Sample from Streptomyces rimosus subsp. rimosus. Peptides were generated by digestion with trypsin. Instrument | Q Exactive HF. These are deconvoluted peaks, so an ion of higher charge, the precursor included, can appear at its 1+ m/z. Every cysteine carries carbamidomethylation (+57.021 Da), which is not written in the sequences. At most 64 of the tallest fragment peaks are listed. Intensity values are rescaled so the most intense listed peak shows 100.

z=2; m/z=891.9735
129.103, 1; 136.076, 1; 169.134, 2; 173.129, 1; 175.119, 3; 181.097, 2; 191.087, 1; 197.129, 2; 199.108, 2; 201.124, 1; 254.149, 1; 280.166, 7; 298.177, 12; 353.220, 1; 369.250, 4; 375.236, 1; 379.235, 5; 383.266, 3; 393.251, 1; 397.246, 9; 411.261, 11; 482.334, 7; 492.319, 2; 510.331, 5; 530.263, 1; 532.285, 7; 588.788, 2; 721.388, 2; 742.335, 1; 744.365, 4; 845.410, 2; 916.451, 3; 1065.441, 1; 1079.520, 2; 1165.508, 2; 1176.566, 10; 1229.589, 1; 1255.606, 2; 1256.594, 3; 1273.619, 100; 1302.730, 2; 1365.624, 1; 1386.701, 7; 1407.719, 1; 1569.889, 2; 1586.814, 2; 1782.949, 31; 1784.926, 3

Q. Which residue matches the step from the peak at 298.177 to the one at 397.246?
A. Spacing 99.069 -> valine (V), residue mass 99.068.

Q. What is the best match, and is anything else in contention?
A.
- VPTVLPPYATPDSQAAR, 0.99

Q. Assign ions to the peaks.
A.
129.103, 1 none; 136.076, 1 immonium Y; 169.134, 2 a_2; 173.129, 1 int. TV-28; 175.119, 3 y_1; 181.097, 2 int. PT-18; 191.087, 1 none; 197.129, 2 b_2; 199.108, 2 int. PT; 201.124, 1 int. TV; 254.149, 1 none; 280.166, 7 b_3-18; 298.177, 12 b_3; 353.220, 1 none; 369.250, 4 a_4; 375.236, 1 none; 379.235, 5 b_4-18; 383.266, 3 none; 393.251, 1 none; 397.246, 9 b_4; 411.261, 11 int. PTVL; 482.334, 7 a_5; 492.319, 2 b_5-18; 510.331, 5 b_5; 530.263, 1 int. PPYAT; 532.285, 7 y_5; 588.788, 2 y_11^2; 721.388, 2 none; 742.335, 1 none; 744.365, 4 y_7; 845.410, 2 y_8; 916.451, 3 y_9; 1065.441, 1 none; 1079.520, 2 y_10; 1165.508, 2 none; 1176.566, 10 y_11; 1229.589, 1 none; 1255.606, 2 y_12-18; 1256.594, 3 y_12-17; 1273.619, 100 y_12; 1302.730, 2 none; 1365.624, 1 none; 1386.701, 7 y_13; 1407.719, 1 none; 1569.889, 2 none; 1586.814, 2 y_15; 1782.949, 31 parent; 1784.926, 3 none

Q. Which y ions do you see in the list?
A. y1, y5, y7, y8, y9, y10, y11, y12, y13 and y15.

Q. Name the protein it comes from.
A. Phosphotransferase enzyme family protein (SRIMR7_23805, A0ABY3Z4J5), residues 53 to 69.